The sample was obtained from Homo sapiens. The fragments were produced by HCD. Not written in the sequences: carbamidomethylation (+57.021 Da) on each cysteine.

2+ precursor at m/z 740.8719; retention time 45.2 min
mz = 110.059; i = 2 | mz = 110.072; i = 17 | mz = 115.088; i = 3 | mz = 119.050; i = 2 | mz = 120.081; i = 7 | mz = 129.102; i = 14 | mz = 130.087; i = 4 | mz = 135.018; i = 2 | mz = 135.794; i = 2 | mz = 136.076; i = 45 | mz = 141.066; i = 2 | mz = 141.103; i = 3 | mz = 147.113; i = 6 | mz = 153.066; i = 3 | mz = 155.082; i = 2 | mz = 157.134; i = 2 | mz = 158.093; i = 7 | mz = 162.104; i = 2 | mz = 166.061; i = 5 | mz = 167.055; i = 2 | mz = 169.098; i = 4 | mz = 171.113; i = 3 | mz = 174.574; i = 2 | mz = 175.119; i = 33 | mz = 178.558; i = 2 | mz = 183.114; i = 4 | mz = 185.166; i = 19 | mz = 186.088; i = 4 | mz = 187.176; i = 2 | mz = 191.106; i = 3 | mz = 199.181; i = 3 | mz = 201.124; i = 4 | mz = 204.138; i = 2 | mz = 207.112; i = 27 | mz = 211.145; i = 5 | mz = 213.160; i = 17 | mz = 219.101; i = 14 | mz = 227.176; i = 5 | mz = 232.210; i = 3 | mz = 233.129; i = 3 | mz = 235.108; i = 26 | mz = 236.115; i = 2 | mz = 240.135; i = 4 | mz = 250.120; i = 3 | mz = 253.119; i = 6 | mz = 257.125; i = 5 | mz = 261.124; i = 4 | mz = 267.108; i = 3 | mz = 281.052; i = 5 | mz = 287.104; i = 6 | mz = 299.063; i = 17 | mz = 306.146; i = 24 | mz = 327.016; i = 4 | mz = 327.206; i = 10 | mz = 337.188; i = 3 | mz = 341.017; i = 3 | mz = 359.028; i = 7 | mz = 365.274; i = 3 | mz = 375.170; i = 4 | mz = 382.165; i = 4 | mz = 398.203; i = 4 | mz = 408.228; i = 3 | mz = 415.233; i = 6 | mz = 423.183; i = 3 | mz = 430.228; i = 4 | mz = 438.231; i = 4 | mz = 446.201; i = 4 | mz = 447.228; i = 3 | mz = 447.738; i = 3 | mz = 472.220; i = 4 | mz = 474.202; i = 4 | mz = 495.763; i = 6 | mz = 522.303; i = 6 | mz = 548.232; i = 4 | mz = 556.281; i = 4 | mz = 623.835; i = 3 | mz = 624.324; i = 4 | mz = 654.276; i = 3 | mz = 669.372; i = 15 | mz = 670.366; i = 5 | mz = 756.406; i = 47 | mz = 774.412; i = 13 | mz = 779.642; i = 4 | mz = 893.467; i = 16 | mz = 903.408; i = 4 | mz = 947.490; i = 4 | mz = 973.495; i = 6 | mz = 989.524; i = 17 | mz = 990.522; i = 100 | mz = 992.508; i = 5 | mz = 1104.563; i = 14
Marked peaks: 175.119 y1 +R, 522.303 y4 +VFT, 669.372 y5 +F, 756.406 y6 +S, 893.467 y7 +H, 990.522 y8 +P, 495.763 y8^2+, 1104.563 y9 +N, 235.108 b2 +AY, 306.146 b3 +A, 158.093 y1-NH3, 438.231 y7-H2O^2+, 973.495 y8-NH3, 474.202 b5-NH3, 207.112 a2, 186.088 internal AN, 257.125 internal AAN, 110.072 immonium H, 120.081 immonium F, 136.076 immonium Y
Hits:
* AYAANPHSFVFTR - almost certain
Chemical formula: C69H97N19O18; Monoisotopic mass: 1479.7259 Da; Error: +2.3 ppm; Cleavages seen: 9 of 12; Protein: Suppressor of SWI4 1 homolog (PPAN, Q9NQ55); Measured neutral mass: 1479.729 Da